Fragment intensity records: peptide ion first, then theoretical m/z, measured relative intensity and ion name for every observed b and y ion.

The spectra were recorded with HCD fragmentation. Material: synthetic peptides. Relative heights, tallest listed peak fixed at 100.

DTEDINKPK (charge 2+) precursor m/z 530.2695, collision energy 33
147.113   19% = y1, 217.082   61% = b2, 244.166   95% = y2, 346.124   11% = b3, 372.261   24% = y3
422.232   15% = y7^2+, 461.151   45% = b4, 472.756   26% = y8^2+, 486.303   44% = y4, 574.235   7% = b5
599.388   36% = y5, 714.414   100% = y6, 843.457   74% = y7

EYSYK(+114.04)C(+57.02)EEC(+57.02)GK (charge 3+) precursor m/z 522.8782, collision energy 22
147.113   2% = y1, 204.134   9% = y2, 247.107   31% = y4^2+, 293.113   4% = b2, 311.629   3% = y5^2+
364.165   16% = y3, 391.644   45% = y6^2+, 493.208   48% = y4, 512.713   96% = y7^2+, 594.245   40% = y8^2+
622.250   66% = y5, 637.761   100% = y9^2+, 719.292   4% = y10^2+, 782.281   79% = y6, 1024.419   4% = y7

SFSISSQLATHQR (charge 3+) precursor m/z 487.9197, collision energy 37
175.119   21% = y1, 220.622   3% = y3^2+, 235.108   40% = b2, 303.178   20% = y2, 322.140   10% = b3
363.206   4% = y6^2+, 440.236   28% = y3, 470.752   7% = y8^2+, 514.268   14% = y9^2+, 541.284   53% = y4
612.321   100% = y5, 614.326   5% = y11^2+, 725.405   68% = y6, 853.464   24% = y7, 940.496   24% = y8
1027.528   60% = y9

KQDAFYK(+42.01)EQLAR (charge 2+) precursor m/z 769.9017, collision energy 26
175.119   15% = y1, 246.156   10% = y2, 257.161   14% = b2, 359.240   9% = y3, 372.188   27% = b3
443.225   13% = b4, 475.259   3% = y7^2+, 487.299   19% = y4, 548.793   4% = y8^2+, 590.293   17% = b5
616.341   26% = y5, 705.854   24% = y11^2+, 753.357   16% = b6, 786.447   41% = y6, 923.462   9% = b7
949.510   64% = y7, 1052.505   9% = b8, 1096.579   53% = y8, 1167.616   50% = y9, 1180.563   4% = b9
1282.643   100% = y10, 1293.647   6% = b10, 1364.684   8% = b11, 1410.701   43% = y11

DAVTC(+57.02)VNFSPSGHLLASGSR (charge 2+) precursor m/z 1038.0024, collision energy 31
175.119   11% = y1, 187.071   13% = b2, 286.140   26% = b3, 319.172   4% = y3, 387.187   16% = b4
406.204   21% = y4, 477.242   22% = y5, 541.291   7% = y11^2+, 547.218   11% = b5, 590.326   20% = y6
646.286   8% = b6, 703.410   13% = y7, 743.343   7% = b14^2+, 760.329   6% = b7, 764.897   6% = y15^2+
840.469   7% = y8, 844.912   12% = y16^2+, 895.436   21% = y17^2+, 897.490   8% = y9, 907.398   10% = b8
980.489   6% = y19^2+, 984.522   14% = y10, 1081.575   100% = y11, 1168.607   70% = y12, 1315.675   33% = y13
1372.595   8% = b13, 1429.718   57% = y14, 1485.679   4% = b14, 1528.787   18% = y15, 1598.763   3% = b15
1669.800   4% = b16, 1688.817   13% = y16, 1789.865   8% = y17

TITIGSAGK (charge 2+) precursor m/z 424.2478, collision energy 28
147.113   4% = y1, 204.134   5% = y2, 215.139   24% = b2, 275.171   5% = y3, 316.187   5% = b3
317.182   1% = y7^2+, 362.203   3% = y4, 419.225   26% = y5, 532.309   12% = y6, 633.357   100% = y7
746.441   1% = y8

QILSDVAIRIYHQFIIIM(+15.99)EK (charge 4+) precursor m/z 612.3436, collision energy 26
147.113   4% = y1, 242.150   9% = b2, 519.289   4% = y8^2+, 536.275   6% = y4, 597.671   4% = y14^3+
630.694   17% = y15^3+, 649.359   17% = y5, 669.036   24% = y16^3+, 698.047   100% = y17^3+, 735.742   81% = y18^3+
762.443   15% = y6, 773.436   4% = y19^3+, 803.942   4% = y12^2+, 896.003   4% = y14^2+, 909.511   11% = y7

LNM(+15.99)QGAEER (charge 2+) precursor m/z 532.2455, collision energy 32
175.119   15% = y1, 228.134   30% = b2, 304.162   22% = y2, 345.164   4% = y6^2+, 375.170   18% = b3
418.682   31% = y7^2+, 433.204   14% = y3, 475.703   16% = y8^2+, 504.241   17% = y4, 561.263   100% = y5
689.321   60% = y6, 836.357   37% = y7, 950.400   16% = y8

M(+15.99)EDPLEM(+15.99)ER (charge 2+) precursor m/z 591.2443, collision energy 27
175.119   5% = y1, 277.085   40% = b2, 304.162   5% = y2, 392.112   51% = b3, 395.692   21% = y6^2+
451.197   12% = y3, 453.205   8% = y7^2+, 489.165   2% = b4, 580.240   18% = y4, 602.249   3% = b5
693.324   6% = y5, 731.292   3% = b6, 790.376   100% = y6, 905.403   38% = y7, 1034.446   7% = y8

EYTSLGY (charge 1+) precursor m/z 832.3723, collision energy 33
182.081   27% = y1, 239.103   69% = y2, 293.113   100% = b2, 352.187   17% = y3, 394.161   39% = b3
439.219   9% = y4, 481.193   10% = b4, 540.266   9% = y5, 651.298   9% = b6

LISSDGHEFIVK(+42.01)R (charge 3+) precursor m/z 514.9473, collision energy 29
175.119   4% = y1, 227.175   8% = b2, 345.224   3% = y2, 444.293   6% = y3, 485.777   7% = y7^2+
514.288   8% = y8^2+, 557.377   5% = y4, 571.801   6% = y9^2+, 615.317   7% = y10^2+, 658.833   100% = y11^2+
704.445   12% = y5, 715.375   12% = y12^2+, 833.488   12% = y6, 970.547   1% = y7, 1027.568   1% = y8